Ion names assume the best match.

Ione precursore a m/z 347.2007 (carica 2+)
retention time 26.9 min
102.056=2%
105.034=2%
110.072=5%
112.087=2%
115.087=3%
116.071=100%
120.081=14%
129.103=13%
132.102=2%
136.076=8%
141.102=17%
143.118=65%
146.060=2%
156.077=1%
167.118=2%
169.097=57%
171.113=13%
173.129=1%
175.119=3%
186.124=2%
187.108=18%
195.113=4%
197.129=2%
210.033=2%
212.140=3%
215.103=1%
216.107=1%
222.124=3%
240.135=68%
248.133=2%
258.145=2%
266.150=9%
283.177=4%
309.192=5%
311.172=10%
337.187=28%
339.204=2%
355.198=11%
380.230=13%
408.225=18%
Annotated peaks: 116.071 = y1 +P; 187.108 = y2 +A; 258.145 = y3 +A; 355.198 = y4 +P; 171.113 = b2 +AV; 339.204 = b4 +PA; 169.097 = y2-18; 240.135 = y3-18; 337.187 = y4-18; 143.118 = a2; 197.129 = int. VP; 266.150 = int. PAP; 311.172 = int. APAA; 408.225 = int. PAPAA
Sequence: AVPAPAAP [99%]
PTMs: none; Chemical formula: C32H52N8O9; Mass error: +1.6 ppm; Explained intensity: 77%; Termini: one end was not made by the enzyme

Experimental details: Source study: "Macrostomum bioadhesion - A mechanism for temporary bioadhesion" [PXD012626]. The specimen is from Macrostomum lignano. Sample conditions: strain: DV1; material: tail tissue; extract: deglycosylated. Enzymatic digestion was performed using Lys-N. The peptide ions were fragmented by HCD; the mass spectrometer was Q Exactive.